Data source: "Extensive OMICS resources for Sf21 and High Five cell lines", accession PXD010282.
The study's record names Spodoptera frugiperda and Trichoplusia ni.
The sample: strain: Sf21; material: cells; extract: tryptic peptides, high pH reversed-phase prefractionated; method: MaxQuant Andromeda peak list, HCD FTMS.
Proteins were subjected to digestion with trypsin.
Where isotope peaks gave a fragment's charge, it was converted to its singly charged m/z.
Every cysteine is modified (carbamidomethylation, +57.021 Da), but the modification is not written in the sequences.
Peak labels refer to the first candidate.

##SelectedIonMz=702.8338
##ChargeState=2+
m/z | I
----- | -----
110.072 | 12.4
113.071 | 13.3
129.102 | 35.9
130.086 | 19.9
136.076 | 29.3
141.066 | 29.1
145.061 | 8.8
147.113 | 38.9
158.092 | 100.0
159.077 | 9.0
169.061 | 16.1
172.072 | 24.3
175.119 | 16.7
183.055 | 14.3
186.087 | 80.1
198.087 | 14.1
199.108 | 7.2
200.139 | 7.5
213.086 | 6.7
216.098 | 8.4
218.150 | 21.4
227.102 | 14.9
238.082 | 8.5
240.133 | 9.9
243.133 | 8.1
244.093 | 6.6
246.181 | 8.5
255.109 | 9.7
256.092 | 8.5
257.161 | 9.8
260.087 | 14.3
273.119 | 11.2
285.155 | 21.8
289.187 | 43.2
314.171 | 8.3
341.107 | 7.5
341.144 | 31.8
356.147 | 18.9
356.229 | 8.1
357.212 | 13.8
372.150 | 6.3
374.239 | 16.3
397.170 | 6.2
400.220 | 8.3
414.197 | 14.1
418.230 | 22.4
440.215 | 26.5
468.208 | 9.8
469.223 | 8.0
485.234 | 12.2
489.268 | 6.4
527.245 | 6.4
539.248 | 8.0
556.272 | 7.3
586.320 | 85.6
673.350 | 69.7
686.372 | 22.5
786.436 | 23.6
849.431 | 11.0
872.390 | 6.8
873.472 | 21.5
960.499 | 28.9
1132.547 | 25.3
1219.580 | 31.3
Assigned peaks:
m/z 129.102: y1-H2O
m/z 130.086: y1-NH3
m/z 141.066: internal-AS-H2O
m/z 145.061: internal-SG
m/z 147.113: y1
m/z 158.092: a2
m/z 159.077: internal-AS
m/z 169.061: b2-NH3
m/z 186.087: b2
m/z 198.087: internal-ASG-H2O
m/z 213.086: internal-PD
m/z 216.098: internal-ASG
m/z 244.093: internal-DQ
m/z 246.181: y2
m/z 255.109: b3-H2O
m/z 256.092: b3-NH3
m/z 260.087: internal-SGD
m/z 273.119: b3
m/z 341.144: internal-PDQ
m/z 356.229: y3-H2O
m/z 357.212: y3-NH3
m/z 374.239: y3
m/z 440.215: internal-PDQV
m/z 489.268: y4
m/z 586.320: y5
m/z 673.350: y6
m/z 786.436: y7
m/z 873.472: y8
m/z 960.499: y9
m/z 1132.547: y11
m/z 1219.580: y12
Assignment: NASGDSSLSPDQVK (99%)
Mods: none
Molecular formula: C56H93N17O25
Calculated monoisotopic mass: 1403.6529 Da
Matched intensity: 65%
Backbone bonds with an ion: 11 of 13
Observed mass: 1403.653 Da